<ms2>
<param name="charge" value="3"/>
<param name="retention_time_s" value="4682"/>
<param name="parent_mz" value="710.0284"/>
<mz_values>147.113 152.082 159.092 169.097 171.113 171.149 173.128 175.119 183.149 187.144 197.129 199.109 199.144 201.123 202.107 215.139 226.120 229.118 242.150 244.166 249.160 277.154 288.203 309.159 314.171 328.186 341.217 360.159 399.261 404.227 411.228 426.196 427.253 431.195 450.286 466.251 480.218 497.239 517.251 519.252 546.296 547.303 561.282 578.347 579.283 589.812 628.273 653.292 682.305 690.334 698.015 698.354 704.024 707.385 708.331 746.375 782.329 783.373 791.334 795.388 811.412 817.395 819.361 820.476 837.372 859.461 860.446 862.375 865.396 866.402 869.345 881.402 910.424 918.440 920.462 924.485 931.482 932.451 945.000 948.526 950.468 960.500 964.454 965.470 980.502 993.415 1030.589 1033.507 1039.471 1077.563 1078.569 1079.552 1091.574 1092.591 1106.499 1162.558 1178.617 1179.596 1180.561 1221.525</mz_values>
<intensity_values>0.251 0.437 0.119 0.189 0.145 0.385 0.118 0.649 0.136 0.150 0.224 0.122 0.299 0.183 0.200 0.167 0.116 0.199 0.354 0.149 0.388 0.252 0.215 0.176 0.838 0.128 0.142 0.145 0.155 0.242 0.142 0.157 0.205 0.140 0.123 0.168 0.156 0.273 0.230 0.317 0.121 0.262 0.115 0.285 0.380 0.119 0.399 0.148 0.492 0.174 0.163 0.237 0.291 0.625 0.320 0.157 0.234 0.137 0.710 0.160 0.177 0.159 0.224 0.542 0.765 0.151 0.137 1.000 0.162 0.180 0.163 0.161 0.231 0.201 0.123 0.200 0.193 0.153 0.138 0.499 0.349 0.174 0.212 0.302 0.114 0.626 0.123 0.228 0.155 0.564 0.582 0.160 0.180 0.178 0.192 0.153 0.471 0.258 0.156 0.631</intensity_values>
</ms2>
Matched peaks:
| m/z | ion |
|---|---|
| 152.082 | a1+ |
| 175.119 | y1+ |
| 404.227 | internal QFK |
| 450.286 | y3+ |
| 466.251 | y7-NH3++ |
| 480.218 | b4+ |
| 517.251 | b9-H2O++ |
| 561.282 | b5-H2O+ |
| 578.347 | y4+ |
| 579.283 | b5+ |
| 589.812 | y9++ |
| 704.024 | precursor-H2O+++ |
| 707.385 | y5+ |
| 708.331 | b6+ |
| 819.361 | b7-H2O+ |
| 820.476 | y6+ |
| 837.372 | b7+ |
| 860.446 | y14++ |
| 924.485 | y15++ |
| 931.482 | y7-NH3+ |
| 932.451 | b8-H2O+ |
| 948.526 | y7+ |
| 950.468 | b8+ |
| 1033.507 | b9-H2O+ |
| 1077.563 | y8+ |
| 1078.569 | y8+ iso1 |
| 1162.558 | b10-H2O+ |
| 1178.617 | y9+ |
| 1180.561 | b10+ |
Sequence: [Acetyl]-HTQAVEELTEQLEQFKR
Confidence in the match: tentative, 45%
Also possible: none of these - tentative, 55%
Neutral mass: 2127.063 Da

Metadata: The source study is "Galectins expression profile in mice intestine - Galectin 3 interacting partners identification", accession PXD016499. The sample originates from Mus musculus. The sample: strain: C57BL/6; material: jejunum enterocytes. Protease used: trypsin. Fragmentation | HCD.